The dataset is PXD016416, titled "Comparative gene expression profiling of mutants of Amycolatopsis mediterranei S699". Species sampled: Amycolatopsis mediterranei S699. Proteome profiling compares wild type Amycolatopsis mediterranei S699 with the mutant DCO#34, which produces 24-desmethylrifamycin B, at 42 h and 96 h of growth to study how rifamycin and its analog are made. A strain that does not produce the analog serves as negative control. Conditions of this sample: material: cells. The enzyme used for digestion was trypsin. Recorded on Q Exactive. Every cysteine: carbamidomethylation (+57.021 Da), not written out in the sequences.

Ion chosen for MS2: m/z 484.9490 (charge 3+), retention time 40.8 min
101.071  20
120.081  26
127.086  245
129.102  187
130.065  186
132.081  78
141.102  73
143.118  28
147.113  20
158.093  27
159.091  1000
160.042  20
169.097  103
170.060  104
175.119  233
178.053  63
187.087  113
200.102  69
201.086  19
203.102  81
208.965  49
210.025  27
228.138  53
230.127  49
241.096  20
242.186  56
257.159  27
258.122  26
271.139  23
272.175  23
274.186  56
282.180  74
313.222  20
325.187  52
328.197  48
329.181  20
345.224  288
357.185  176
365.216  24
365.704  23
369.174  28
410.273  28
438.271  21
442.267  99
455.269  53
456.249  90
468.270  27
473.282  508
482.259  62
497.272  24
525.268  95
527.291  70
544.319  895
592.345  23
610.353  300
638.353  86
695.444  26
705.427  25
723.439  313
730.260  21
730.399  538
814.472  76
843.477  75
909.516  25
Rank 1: LKAEPALWAQAVR
Reliability: 0.98
Next best: none
Modified residues: none; Monoisotopic mass: 1451.8249 Da; Precursor mass error: +0.2 ppm; Intensity explained: 74%; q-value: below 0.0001; Neutral mass: 1451.825 Da; Stretches of unproven order: L1-K2, P5-A6
Annotated peaks: Q immonium (101.071), int(PA-CO) (141.102), y1-NH3 (158.093), W immonium (159.091), int(PA) (169.097), y1 (175.119), int(AQ) (200.102), int(AE) (201.086), int(WA-CO) (230.127), b2 (242.186), y2-NH3 (257.159), int(WA) (258.122), int(AQA) (271.139), y2 (274.186), int(PAL) (282.180), b3 (313.222), y3-NH3 (328.197), int(KAE) (329.181), y3 (345.224), y6-NH3 2+ (357.185), y6 2+ (365.704), int(AEPA) (369.174), b4 (442.267), y4-H2O (455.269), y4 (473.282), y5-NH3 (527.291), y5 (544.319), b6-H2O (592.345), b6 (610.353), a7 (695.444), b7-H2O (705.427), b7 (723.439), y6 (730.399), y7 (843.477), b8 (909.516)